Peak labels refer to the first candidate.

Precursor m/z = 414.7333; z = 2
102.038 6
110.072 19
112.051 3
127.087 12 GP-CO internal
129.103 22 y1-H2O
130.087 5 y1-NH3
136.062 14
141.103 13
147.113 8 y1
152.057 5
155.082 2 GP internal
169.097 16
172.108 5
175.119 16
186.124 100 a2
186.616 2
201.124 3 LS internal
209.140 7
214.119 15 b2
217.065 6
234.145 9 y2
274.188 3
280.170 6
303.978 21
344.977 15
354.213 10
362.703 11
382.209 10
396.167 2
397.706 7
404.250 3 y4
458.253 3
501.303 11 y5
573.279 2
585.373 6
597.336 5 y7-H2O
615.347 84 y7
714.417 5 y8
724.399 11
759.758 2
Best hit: NVGGPGLSK 99%
PTMs: none
Chemical formula: C35H61N11O12
Matched intensity: 56%
Cleavages seen: 6 of 8
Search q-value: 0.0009
Protein match: Purine-rich element-binding protein gamma (Purg, Q8R4E6)
Location: 22-30
Residues the ladder does not order: G6-L7

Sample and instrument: Derived from Mus musculus. Experimental condition: material: brain hemisphere dissociated cells; genotype: wild type (R6/2 littermate); treatment: UV cross-linked (254 nm); extract: oligo(dT) pull-down of RNA-bound peptides; method: Q Exactive HF, C18 nanoLC, DDA. The proteins had been digested by trypsin. Fragment ions were generated by HCD.